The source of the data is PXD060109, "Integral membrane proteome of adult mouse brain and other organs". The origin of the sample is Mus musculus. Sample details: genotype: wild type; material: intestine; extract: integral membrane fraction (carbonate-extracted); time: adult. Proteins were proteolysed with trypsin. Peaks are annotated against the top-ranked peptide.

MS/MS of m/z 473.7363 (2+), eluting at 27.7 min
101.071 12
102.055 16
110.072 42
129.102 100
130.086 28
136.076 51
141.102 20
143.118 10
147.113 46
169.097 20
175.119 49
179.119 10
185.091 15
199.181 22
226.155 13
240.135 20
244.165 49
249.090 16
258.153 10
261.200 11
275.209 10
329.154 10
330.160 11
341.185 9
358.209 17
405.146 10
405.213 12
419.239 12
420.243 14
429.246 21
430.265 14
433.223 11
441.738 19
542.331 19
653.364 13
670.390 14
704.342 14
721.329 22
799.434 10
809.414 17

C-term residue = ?
Lysine, written K.

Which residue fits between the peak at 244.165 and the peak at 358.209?
A residue mass of 114.043, that of asparagine (N), matches the observed gap of 114.044.

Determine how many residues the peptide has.
Residue count: 8.

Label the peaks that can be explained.
147.113 [y_1]; 244.165 [y_2]; 358.209 [y_3]; 429.246 [y_4]; 542.331 [y_5]; 670.390 [y_6]; 799.434 [y_7]; 405.146 [b_3]; 129.102 [y_1-H2O]; 130.086 [y_1-NH3]; 226.155 [y_2-H2O]; 341.185 [y_3-NH3]; 653.364 [y_6-NH3]; 249.090 [a_2]; 441.738 [prec-CH4SO++]; 101.071 [immonium Q]; 102.055 [immonium E]

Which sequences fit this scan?
M[+15.9949]EQLANPK
P(correct): 99%
Other possibilities: none in contention

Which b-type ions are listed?
b3.

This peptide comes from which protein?
Sodium- and chloride-dependent transporter XTRP3A (Slc6a20a, Q8VDB9), residues 232 to 239.